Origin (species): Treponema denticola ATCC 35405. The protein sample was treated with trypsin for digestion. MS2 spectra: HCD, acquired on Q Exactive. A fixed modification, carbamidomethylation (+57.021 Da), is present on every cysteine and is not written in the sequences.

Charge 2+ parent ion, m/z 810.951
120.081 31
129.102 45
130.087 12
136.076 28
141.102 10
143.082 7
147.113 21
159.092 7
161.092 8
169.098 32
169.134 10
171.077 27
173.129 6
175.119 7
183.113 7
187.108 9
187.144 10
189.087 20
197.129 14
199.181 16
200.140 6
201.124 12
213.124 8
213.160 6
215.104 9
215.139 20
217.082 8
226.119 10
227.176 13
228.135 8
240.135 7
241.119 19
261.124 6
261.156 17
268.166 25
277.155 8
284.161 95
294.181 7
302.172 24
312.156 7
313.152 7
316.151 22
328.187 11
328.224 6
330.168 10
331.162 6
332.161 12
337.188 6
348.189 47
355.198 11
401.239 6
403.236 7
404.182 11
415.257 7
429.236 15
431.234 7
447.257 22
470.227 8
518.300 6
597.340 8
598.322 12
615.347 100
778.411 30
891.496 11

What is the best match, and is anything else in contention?
1) STLLTDVLYPAVSNK - 99%

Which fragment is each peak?
| m/z | ion |
|---|---|
| 129.102 | y_1-H2O |
| 130.087 | y_1-NH3 |
| 136.076 | imm Y |
| 141.102 | int PA-CO |
| 147.113 | y_1 |
| 161.092 | a_2 |
| 169.098 | int PA |
| 171.077 | b_2-H2O |
| 187.108 | int VS |
| 187.144 | int TL-CO |
| 189.087 | b_2 |
| 197.129 | int TL-H2O |
| 199.181 | int LL-CO |
| 213.160 | int VL |
| 215.104 | int DV |
| 215.139 | int TL |
| 217.082 | int TD |
| 227.176 | int LL |
| 261.124 | int YP |
| 261.156 | y_2 |
| 268.166 | int PAV |
| 277.155 | int LY |
| 284.161 | b_3-H2O |
| 302.172 | b_3 |
| 312.156 | int LTD-H2O |
| 316.151 | int TDV |
| 328.187 | int DVL |
| 328.224 | int TLL |
| 330.168 | int LTD |
| 331.162 | y_3-NH3 |
| 332.161 | int YPA |
| 348.189 | y_3 |
| 355.198 | int PAVS |
| 415.257 | b_4 |
| 429.236 | int LTDV |
| 431.234 | int YPAV |
| 447.257 | y_4 |
| 518.300 | y_5 |
| 597.340 | y_6-H2O |
| 598.322 | y_6-NH3 |
| 615.347 | y_6 |
| 778.411 | y_7 |
| 891.496 | y_8 |

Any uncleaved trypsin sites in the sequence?
No missed sites.

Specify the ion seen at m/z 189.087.
Identity of m/z 189.087: b_2 - the first 2 residues (ST), charge 1+.